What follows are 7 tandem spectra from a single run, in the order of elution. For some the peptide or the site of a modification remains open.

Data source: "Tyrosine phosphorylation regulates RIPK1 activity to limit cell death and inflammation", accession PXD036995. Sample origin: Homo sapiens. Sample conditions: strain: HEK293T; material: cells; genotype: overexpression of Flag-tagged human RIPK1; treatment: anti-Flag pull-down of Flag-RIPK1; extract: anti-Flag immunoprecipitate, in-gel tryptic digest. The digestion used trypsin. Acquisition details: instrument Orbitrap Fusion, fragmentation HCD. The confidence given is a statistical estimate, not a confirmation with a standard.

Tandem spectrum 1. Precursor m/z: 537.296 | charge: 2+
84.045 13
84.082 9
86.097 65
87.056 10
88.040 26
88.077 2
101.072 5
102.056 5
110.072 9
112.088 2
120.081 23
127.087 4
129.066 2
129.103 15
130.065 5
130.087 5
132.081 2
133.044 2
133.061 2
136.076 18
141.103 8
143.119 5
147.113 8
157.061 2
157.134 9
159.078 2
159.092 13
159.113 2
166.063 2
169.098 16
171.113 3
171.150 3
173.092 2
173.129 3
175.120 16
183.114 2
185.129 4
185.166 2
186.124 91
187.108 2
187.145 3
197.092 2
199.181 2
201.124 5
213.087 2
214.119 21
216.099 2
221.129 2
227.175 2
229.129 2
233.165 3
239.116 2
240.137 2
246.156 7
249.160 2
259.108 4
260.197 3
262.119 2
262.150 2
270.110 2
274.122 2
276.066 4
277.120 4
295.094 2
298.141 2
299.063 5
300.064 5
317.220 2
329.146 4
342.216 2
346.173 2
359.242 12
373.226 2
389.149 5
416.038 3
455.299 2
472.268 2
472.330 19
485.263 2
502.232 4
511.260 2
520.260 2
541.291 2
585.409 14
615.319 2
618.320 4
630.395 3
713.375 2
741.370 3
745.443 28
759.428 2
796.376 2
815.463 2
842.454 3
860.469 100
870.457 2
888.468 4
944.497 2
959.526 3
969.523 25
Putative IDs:
- NVDC(pam)VLLAR (fair)
Peak assignments:
175.12: y1+
246.16: y2+
359.24: y3+
472.33: y4+
745.44: y6+
373.23: y6++
860.47: y7+
214.12: b2+
329.15: b3+
229.13: y2-NH3+
342.22: y3-NH3+
455.30: y4-NH3+
842.45: y7-H2O+
197.09: b2-NH3+
87.06: a1+
186.12: a2+
157.13: internal LA-CO
185.13: internal LA
199.18: internal LL-CO
227.18: internal LL
274.12: internal C(pam)V
389.15: internal VDC(pam)
502.23: internal DC(pam)VL
86.10: imm. L/I
88.04: imm. D
112.09: imm. R-NH3

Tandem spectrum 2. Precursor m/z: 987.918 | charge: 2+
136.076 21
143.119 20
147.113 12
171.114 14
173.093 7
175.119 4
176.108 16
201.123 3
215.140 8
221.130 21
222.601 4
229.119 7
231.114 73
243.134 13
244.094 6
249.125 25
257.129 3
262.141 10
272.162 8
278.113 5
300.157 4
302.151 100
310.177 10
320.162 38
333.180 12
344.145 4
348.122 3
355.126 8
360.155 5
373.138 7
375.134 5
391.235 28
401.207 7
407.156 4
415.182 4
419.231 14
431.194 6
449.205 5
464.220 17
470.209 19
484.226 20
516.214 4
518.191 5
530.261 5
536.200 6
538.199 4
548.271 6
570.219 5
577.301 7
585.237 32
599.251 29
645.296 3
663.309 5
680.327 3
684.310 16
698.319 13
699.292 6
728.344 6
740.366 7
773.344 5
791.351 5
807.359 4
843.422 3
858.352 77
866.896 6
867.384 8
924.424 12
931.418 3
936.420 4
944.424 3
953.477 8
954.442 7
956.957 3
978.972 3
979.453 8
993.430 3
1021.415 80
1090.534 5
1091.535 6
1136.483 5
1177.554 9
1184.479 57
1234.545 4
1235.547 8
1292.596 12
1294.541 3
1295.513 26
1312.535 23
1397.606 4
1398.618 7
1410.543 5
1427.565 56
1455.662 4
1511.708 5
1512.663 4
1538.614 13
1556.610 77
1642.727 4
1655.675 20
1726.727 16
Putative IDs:
- FTAVEDQYYC(pam)VDC(cam)YK (good)
Monoisotopic mass: 1973.8176 Da | Matched intensity: 72% | Source protein: Four and a half LIM domains protein 1 (FHL1, Q13642) | Residues: 200-214
Peak assignments:
147.11: y1+
310.18: y2+
470.21: y3+
585.24: y4+
684.31: y5+
858.35: y6+
1021.42: y7+
1184.48: y8+
1312.54: y9+
1427.57: y10+
1556.61: y11+
1655.68: y12+
1726.73: y13+
249.13: b2+
320.16: b3+
419.23: b4+
548.27: b5+
1295.51: y9-NH3+
1410.54: y10-NH3+
231.11: b2-H2O+
302.15: b3-H2O+
530.26: b5-H2O+
645.30: b6-H2O+
773.34: b7-H2O+
936.42: b8-H2O+
221.13: a2+
391.24: a4+
143.12: internal AV-CO
171.11: internal AV
173.09: internal TA
201.12: internal VE-CO
229.12: internal VE
244.09: internal DQ
272.16: internal TAV
300.16: internal AVE
344.15: internal VED
355.13: internal EDQ-H2O
373.14: internal EDQ
375.13: internal VDC(cam)
401.21: internal TAVE
407.16: internal DQY
415.18: internal AVED
536.20: internal EDQY
538.20: internal VDC(cam)Y
570.22: internal DQYY
136.08: imm. Y

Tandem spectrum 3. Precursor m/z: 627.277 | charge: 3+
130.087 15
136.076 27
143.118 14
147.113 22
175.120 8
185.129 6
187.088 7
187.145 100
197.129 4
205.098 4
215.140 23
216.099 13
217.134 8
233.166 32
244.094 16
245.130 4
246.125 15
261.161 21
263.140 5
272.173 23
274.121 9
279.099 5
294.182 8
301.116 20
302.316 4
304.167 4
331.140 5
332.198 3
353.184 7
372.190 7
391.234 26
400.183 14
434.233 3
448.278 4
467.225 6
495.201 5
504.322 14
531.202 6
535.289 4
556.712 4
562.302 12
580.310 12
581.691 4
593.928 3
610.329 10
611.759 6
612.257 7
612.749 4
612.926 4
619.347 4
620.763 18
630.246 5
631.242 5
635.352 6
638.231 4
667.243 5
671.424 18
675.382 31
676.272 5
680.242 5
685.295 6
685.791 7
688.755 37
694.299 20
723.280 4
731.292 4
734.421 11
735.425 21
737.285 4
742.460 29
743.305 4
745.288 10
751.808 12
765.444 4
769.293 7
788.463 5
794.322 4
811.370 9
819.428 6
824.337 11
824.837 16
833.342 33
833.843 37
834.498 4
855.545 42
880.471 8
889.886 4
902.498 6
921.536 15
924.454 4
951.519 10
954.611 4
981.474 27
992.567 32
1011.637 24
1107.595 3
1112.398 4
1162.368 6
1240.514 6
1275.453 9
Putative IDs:
- TLYDFPGNDAEDLPFK plus a calcium ion in place of two protons (+37.947 Da), site not determined (good)
Source protein: Crk-like protein (CRKL, P46109) | Residues: 130-145
Peak assignments:
147.11: y1+
294.18: y2+
391.23: y3+
504.32: y4+
619.35: y5+
819.43: y7+
1240.51: y11+
620.76: y11++
694.30: y12++
751.81: y13++
833.34: y14++
889.89: y15++
215.14: b2+
130.09: y1-NH3+
611.76: y11-H2O++
612.26: y11-NH3++
685.30: y12-H2O++
685.79: y12-NH3++
743.31: y13-NH3++
824.34: y14-H2O++
824.84: y14-NH3++
197.13: b2-H2O+
187.15: a2+
136.08: imm. Y
833.84: y14++ isotope

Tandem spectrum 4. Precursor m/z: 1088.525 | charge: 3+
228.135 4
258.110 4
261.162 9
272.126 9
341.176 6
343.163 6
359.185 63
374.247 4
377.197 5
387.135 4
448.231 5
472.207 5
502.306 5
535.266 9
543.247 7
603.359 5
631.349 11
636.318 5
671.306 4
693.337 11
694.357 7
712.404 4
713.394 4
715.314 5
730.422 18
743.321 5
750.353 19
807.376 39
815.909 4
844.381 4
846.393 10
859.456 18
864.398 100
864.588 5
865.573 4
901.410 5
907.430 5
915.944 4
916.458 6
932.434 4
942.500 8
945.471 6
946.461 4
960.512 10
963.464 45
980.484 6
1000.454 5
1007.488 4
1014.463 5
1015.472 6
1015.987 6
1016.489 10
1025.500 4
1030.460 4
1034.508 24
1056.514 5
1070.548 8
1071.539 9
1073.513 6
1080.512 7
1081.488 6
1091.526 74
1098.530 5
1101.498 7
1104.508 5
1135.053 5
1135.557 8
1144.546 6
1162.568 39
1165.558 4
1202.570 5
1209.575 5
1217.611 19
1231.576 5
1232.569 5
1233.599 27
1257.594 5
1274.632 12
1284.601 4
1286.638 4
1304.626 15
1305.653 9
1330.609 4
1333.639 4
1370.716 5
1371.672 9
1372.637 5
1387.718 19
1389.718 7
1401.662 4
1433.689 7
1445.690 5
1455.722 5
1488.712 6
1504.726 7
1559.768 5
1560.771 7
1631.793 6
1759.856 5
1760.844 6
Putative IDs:
- FLLQEVETQEGLGDAEAEAAAGAVGGGGTSAW(ox)R (fair)
Peak assignments:
377.20: y2+
448.23: y3+
535.27: y4+
636.32: y5+
693.34: y6+
750.35: y7+
807.38: y8+
864.40: y9+
963.46: y10+
1034.51: y11+
1091.53: y12+
1162.57: y13+
1233.60: y14+
1304.63: y15+
1433.69: y16+
1504.73: y17+
1445.69: y30++
261.16: b2+
374.25: b3+
502.31: b4+
631.35: b5+
730.42: b6+
859.46: b7+
960.51: b8+
1217.61: b10+
1274.63: b11+
1387.72: b12+
1559.77: b14+
1759.86: b16+
359.19: y2-H2O+
846.39: y9-H2O+
945.47: y10-H2O+
1016.49: y11-H2O+
1073.51: y12-H2O+
1144.55: y13-H2O+
1286.64: y15-H2O+
844.38: y19-NH3++
901.41: y20-H2O++
1015.47: y23-NH3++
1372.64: y29-H2O++
712.40: b6-H2O+
713.39: b6-NH3+
942.50: b8-H2O+
1070.55: b9-H2O+
1071.54: b9-NH3+
1257.59: b11-NH3+
228.14: internal GLG
258.11: internal QE
272.13: internal AEA
343.16: internal GLGD
1560.77: b14+ isotope

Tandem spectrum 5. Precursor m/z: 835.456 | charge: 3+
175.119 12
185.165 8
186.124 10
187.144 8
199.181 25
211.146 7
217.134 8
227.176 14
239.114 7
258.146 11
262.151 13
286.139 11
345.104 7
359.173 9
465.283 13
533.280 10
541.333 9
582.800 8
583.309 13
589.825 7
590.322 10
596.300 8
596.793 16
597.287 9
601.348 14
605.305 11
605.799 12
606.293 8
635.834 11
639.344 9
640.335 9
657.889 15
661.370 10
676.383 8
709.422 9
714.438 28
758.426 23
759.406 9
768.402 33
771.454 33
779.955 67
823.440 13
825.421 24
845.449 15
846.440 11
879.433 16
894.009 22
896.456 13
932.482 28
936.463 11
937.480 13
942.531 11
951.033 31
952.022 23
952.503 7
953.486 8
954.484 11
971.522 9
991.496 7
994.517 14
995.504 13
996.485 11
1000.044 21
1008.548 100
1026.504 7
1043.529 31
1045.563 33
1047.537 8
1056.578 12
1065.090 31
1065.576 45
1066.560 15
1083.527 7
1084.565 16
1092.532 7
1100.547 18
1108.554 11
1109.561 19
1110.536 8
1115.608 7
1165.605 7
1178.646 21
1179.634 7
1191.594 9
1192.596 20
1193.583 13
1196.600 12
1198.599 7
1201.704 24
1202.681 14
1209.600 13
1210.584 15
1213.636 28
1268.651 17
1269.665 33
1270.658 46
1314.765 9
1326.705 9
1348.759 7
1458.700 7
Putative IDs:
- LIK(cam)EPAPDSGLLGLFQGQNSLLH (tentative)
- LIKE(cam)PAPDSGLLGLFQGQNSLLH (speculative)
Peak assignments under the best match:
583.31: y5+
768.40: y7+
896.46: y8+
1043.53: y9+
1213.64: y11+
1326.71: y12+
227.18: b2+
541.33: b4+
709.42: b6+
1008.55: b9+
1065.58: b10+
533.28: b10++
1178.65: b11+
589.83: b11++
1348.76: b13+
879.43: y8-NH3+
1026.50: y9-NH3+
1196.60: y11-NH3+
991.50: b9-NH3+
1047.54: b10-H2O+
952.50: b18-H2O++
199.18: a2+
258.15: internal SGL

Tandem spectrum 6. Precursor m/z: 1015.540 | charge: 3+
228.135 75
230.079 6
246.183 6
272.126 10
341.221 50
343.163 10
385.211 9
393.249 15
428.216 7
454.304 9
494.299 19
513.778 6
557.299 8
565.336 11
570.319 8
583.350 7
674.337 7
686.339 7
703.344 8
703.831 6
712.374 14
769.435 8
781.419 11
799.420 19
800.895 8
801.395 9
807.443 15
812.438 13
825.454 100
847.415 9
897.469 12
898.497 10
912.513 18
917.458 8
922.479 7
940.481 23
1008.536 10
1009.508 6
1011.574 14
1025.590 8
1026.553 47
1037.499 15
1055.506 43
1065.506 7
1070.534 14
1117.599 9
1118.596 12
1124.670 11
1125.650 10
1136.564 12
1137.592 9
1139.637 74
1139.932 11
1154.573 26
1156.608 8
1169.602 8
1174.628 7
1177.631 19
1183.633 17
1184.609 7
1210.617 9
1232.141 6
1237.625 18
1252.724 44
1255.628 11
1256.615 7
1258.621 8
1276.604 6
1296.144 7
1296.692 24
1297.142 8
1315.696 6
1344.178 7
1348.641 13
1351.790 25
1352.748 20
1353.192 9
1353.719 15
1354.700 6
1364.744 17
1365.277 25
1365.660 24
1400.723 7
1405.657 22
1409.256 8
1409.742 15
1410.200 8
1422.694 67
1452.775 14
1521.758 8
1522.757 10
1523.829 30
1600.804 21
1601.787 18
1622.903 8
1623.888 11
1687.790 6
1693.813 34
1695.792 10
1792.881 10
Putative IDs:
- NIILEEGKEILVGDVGQT(-h2o)VDDPYATFVK (fair)
- NIILEEGKEILVGDVGQTVD(-h2o)DPYATFVK (speculative)
Source protein: Cofilin-1 (CFL1, P23528) | Residues: 46-73
Peak assignments under the best match:
246.18: y2+
393.25: y3+
494.30: y4+
565.34: y5+
825.45: y7+
940.48: y8+
1055.51: y9+
1154.57: y10+
1237.63: y11+
1365.66: y12+
1422.69: y13+
1521.76: y14+
1693.81: y16+
847.42: y16++
1792.88: y17+
1296.14: y24++
1409.26: y26++
228.14: b2+
341.22: b3+
454.30: b4+
583.35: b5+
1026.55: b9+
513.78: b9++
1139.64: b10+
570.32: b10++
1252.72: b11+
1351.79: b12+
1523.83: b14+
1622.90: b15+
807.44: y7-H2O+
922.48: y8-H2O+
1037.50: y9-H2O+
1136.56: y10-H2O+
1348.64: y12-NH3+
674.34: y12-H2O++
1405.66: y13-NH3+
703.34: y13-NH3++
1344.18: y25-NH3++
1400.72: y26-NH3++
1008.54: b9-H2O+
1009.51: b9-NH3+
1232.14: b23-NH3++
272.13: internal VGD
385.21: internal LVGD
1522.76: y14+ isotope

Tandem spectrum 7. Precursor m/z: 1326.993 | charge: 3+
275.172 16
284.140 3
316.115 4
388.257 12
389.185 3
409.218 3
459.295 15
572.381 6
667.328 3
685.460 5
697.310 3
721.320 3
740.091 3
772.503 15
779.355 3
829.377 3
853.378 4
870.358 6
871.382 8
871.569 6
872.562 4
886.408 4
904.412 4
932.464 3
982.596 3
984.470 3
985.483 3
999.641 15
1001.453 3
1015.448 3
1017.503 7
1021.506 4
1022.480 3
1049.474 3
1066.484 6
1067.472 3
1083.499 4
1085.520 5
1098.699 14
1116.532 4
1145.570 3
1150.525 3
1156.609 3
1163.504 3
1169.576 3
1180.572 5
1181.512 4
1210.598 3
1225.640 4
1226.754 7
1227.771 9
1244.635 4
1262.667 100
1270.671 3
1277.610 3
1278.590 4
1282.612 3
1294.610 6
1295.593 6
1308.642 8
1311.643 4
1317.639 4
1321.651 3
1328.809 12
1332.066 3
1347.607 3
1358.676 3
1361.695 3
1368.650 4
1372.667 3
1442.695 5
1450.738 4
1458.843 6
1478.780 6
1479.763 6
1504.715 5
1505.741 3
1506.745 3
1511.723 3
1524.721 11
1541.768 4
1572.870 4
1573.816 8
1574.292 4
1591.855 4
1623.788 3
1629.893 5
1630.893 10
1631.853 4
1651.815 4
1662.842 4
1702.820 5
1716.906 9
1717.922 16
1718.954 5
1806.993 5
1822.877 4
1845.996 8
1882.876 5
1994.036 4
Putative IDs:
- AMVSYGM(ox)NPVDLFEANDLFESGN(deam)MTQVQVSLLALAGK selected as M+2 (fair)
- AMVSYGM(ox)NPVDLFEANDLFESGNMTQVQVSLLALAGK selected as M+3 (speculative)
Source protein: Calponin-2 (CNN2, Q99439) | Residues: 94-130
Peak assignments under the best match:
275.17: y3+
388.26: y4+
459.30: y5+
572.38: y6+
685.46: y7+
772.50: y8+
871.57: y9+
999.64: y10+
1098.70: y11+
1226.75: y12+
1458.84: y14+
1630.89: y16+
1717.92: y17+
1994.04: y19+
1505.74: y28++
389.19: b4+
870.36: b8+
1066.48: b10+
1181.51: b11+
1294.61: b12+
982.60: y10-NH3+
284.14: b3-H2O+
1163.50: b11-H2O+